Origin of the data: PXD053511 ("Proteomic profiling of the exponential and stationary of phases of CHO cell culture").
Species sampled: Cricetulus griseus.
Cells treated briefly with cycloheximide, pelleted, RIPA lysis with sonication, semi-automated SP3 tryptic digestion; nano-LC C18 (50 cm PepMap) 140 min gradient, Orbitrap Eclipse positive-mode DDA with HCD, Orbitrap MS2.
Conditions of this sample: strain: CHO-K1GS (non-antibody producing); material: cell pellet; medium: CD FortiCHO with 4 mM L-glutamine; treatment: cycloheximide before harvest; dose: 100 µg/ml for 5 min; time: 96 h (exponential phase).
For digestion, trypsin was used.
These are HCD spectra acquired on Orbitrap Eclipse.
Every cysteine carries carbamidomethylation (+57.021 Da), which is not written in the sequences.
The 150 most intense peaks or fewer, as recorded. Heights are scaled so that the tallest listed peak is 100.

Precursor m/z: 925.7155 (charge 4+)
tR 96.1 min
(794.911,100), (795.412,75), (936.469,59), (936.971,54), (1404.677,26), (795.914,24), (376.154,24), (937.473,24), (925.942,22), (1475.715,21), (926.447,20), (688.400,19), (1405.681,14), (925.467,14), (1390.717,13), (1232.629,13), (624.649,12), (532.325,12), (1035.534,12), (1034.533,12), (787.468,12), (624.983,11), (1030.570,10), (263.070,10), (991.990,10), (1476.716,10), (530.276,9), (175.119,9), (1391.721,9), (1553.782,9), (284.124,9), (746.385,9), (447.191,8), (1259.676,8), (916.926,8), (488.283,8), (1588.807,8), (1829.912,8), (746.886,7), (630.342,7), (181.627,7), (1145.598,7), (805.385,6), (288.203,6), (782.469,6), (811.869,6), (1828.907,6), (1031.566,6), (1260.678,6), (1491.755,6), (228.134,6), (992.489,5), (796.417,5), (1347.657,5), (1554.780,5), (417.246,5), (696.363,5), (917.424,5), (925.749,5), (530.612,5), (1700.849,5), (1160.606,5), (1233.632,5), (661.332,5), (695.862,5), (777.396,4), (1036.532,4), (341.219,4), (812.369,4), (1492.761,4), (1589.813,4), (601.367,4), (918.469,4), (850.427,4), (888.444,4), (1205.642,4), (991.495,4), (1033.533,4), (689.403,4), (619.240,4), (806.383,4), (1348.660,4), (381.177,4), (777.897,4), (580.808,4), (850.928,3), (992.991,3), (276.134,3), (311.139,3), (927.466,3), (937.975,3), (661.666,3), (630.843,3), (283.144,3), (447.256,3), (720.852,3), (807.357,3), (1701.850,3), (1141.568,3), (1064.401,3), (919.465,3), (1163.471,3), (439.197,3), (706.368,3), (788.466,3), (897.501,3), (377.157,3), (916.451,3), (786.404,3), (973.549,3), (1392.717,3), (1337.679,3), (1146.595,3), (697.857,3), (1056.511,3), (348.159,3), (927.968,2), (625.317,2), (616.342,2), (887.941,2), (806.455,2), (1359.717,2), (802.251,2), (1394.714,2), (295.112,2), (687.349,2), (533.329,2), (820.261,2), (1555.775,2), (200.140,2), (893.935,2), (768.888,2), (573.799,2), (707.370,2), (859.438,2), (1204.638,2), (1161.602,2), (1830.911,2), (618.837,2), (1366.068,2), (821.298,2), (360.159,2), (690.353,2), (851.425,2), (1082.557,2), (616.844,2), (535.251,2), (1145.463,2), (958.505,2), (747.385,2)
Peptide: LNLLQSHPQEVMYFQPGEPPGPVEDDHLPFLR, 99%
Elemental formula: C169H251N43O49S | Monoisotopic mass: 3698.8192 Da | Mass error: +3.7 ppm | Protein: Glutaminyl-peptide cyclotransferase-like protein (Qpctl, A0A8C2L9P3) | Protein positions: 305-336
Peaks accounted for: y1 175.119 | a2 200.140 | b2 228.134 | int FQ 276.134 | int YF-CO 283.144 | int PGE 284.124 | y2 288.203 | int MY 295.112 | int YF 311.139 | b3 341.219 | int EVM 360.159 | int PGEP 381.177 | int YFQ 439.197 | y14^3+ 530.276 | y14^3+ M+1 530.612 | y4 532.325 | y4 M+1 533.329 | int PGEPPG 535.251 | b10^2+ 580.808 | y17^3+ 624.649 | y17^3+ M+1 624.983 | y17^3+ M+2 625.317 | b11^2+ 630.342 | b11^2+ M+1 630.843 | b12-NH3^2+ 687.349 | b12^2+ 695.862 | b12^2+ M+1 696.363 | y12^2+ 697.857 | y13^2+ 746.385 | y13^2+ M+1 746.886 | y13^2+ M+2 747.385 | b13^2+ 777.396 | b13^2+ M+1 777.897 | y6 782.469 | y14-NH3^2+ 786.404 | y14^2+ 794.911 | y14^2+ M+1 795.412 | y14^2+ M+2 795.914 | y14^2+ M+3 796.417 | b7 806.455 | y15-H2O^2+ 850.427 | y15-H2O^2+ M+1 850.928 | y15-H2O^2+ M+2 851.425 | y15^2+ 859.438 | y16^2+ 887.941 | y16^2+ M+1 888.444 | y7 897.501 | y17-H2O^2+ 927.466 | y17-H2O^2+ M+1 927.968 | y17^2+ 936.469 | y17^2+ M+1 936.971 | y17^2+ M+2 937.473 | y17^2+ M+3 937.975 | y18-H2O^2+ 991.495 | b17^2+ 991.990 | b17^2+ M+1 992.489 | b17^2+ M+2 992.991 | b18^2+ 1056.511 | y9 1141.568 | b10 1160.606 | b10 M+1 1161.602 | b11 1259.676 | b11 M+1 1260.678 | y11 1337.679 | b12 1390.717 | b12 M+1 1391.721 | b12 M+2 1392.717 | y12 1394.714 | y13 1491.755 | y13 M+1 1492.761 | b13 1553.782 | b13 M+1 1554.780 | b13 M+2 1555.775 | y14 1588.807 | y14 M+1 1589.813 | b14 1700.849 | b14 M+1 1701.850 | b15 1828.907 | b15 M+1 1829.912 | b15 M+2 1830.911
Probably mixed in: M[+15.9949]DLAGDSDGWVSLAELR/2 at m/z 925.94, with b2 263.070 | b3 376.154 | y3 417.246 | b4 447.191 | y4 488.283 | y5 601.367 | b6 619.240 | y6 688.400 | y7 787.468 | b8 821.298 | y8 973.549 | y9 1030.570 | b10 1064.401 | y10 1145.598 | b11 1163.471 | y11 1232.629 | y12 1347.657 | y13 1404.677 | y14 1475.715